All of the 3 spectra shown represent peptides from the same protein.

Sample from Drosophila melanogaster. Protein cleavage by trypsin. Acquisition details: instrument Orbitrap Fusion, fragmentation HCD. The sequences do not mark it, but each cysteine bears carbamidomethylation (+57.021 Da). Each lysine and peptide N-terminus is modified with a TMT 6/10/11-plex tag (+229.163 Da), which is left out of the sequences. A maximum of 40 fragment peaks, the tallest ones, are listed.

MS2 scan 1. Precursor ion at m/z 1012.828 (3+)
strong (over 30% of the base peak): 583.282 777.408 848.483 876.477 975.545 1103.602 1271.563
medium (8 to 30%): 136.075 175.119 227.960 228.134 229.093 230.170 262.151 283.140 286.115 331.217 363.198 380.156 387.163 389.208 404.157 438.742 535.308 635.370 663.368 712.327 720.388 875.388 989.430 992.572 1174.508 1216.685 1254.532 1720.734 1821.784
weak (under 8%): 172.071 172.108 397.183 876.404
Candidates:
#1 TFGQGGVVQLTGGNGYPGQNYEGYTSR, 99%
Assignments: y1 = 175.119; y2 = 262.151; y3 = 363.198; y5 = 583.282; y6 = 712.327; y7 = 875.388; y8 = 989.430; y10 = 1174.508; y11 = 1271.563; b1 = 331.217; b3 = 535.308; b4 = 663.368; b5 = 720.388; b6 = 777.408; b7 = 876.477; b8 = 975.545; b9 = 1103.602; b10 = 1216.685; y5-H2O++ = 283.140; y11-NH3 = 1254.532; a4 = 635.370; a7 = 848.483; internal-GN = 172.071; internal-VQ = 228.134; internal-GGN = 229.093; internal-GGNG = 286.115; internal-PGQN = 397.183; imm(Y) = 136.075; intact tag = 230.170

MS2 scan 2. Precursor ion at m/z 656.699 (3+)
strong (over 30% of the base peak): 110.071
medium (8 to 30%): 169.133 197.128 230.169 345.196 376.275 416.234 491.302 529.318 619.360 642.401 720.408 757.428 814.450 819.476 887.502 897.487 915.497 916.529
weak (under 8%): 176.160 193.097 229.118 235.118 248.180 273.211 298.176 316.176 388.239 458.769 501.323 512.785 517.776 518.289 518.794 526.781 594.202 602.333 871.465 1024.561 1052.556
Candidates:
#1 DAILDGTHPVTQDK, 99%
Assignments: y1 = 376.275; y2 = 491.302; y3 = 619.360; y4 = 720.408; y5 = 819.476; y6 = 916.529; y6++ = 458.769; b1 = 345.196; b2 = 416.234; b3 = 529.318; b4 = 642.401; b5 = 757.428; b6 = 814.450; b7 = 915.497; b8 = 1052.556; b8++ = 526.781; y3-NH3 = 602.333; y7-H2O++ = 518.289; b7-H2O = 897.487; b8-H2O++ = 517.776; a2 = 388.239; a3 = 501.323; a7 = 887.502; a8 = 1024.561; internal-PV-CO = 169.133; internal-PV = 197.128; internal-LD = 229.118; internal-HP = 235.118; internal-PVT = 298.176; imm(H) = 110.071; intact tag = 230.169

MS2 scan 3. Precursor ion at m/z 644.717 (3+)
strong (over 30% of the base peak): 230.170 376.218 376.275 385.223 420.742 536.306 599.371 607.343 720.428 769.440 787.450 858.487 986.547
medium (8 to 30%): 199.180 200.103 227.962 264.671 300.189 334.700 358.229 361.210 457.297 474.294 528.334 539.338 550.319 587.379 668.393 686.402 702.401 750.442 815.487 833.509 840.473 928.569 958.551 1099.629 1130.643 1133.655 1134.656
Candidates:
#1 QVAASTAQLLIACK, 99%
Assignments: y1 = 376.275; y2 = 536.306; y3 = 607.343; y4 = 720.428; y5 = 833.509; b1 = 358.229; b2 = 457.297; b3 = 528.334; b4 = 599.371; b5 = 686.402; b6 = 787.450; b7 = 858.487; b8 = 986.547; b9 = 1099.629; b5-H2O = 668.393; b6-H2O = 769.440; b7-H2O = 840.473; a8 = 958.551; internal-AQ = 200.103; intact tag = 230.170

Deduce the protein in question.
Rhea, isoform B (rhea, Q9VSL8).